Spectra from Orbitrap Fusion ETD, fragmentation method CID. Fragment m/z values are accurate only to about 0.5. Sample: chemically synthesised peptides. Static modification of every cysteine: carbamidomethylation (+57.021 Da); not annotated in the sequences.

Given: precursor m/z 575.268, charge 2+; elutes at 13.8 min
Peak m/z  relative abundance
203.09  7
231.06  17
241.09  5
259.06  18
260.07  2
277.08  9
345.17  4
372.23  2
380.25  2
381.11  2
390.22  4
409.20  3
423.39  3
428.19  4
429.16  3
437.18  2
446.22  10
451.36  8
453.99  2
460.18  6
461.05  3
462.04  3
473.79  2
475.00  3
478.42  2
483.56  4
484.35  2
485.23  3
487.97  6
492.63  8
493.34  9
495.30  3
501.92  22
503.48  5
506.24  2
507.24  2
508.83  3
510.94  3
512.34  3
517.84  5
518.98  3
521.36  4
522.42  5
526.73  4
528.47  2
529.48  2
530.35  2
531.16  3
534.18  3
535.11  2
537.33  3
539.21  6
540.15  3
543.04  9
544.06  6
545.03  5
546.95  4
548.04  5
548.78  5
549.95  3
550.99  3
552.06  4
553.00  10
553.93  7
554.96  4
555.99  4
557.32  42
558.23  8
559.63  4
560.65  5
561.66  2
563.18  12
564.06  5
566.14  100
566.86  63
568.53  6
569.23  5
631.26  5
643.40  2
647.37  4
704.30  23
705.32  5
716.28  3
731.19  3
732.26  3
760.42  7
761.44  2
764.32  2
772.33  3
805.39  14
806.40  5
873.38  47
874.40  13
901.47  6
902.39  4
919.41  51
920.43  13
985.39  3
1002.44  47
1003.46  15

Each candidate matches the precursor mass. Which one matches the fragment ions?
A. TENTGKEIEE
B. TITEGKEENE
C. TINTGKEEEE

A

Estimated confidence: 99%
Annotation: a_2 (203.09); b_2 (231.06); y_2-H2O (259.06); y_2 (277.08); b_3 (345.17); y_3 (390.22); b_4-H2O (428.19); b_4 (446.22); b_5-H2O (485.23); b_9 2+ (501.92); prec-H2O 2+ (566.14); b_6 (631.26); y_5 (647.37); y_6 (704.30); y_6 M+1 (705.32); y_7 (805.39); y_7 M+1 (806.40); b_8 (873.38); b_8 M+1 (874.40); y_8 (919.41); y_8 M+1 (920.43); b_9-NH3 (985.39); b_9 (1002.44); b_9 M+1 (1003.46)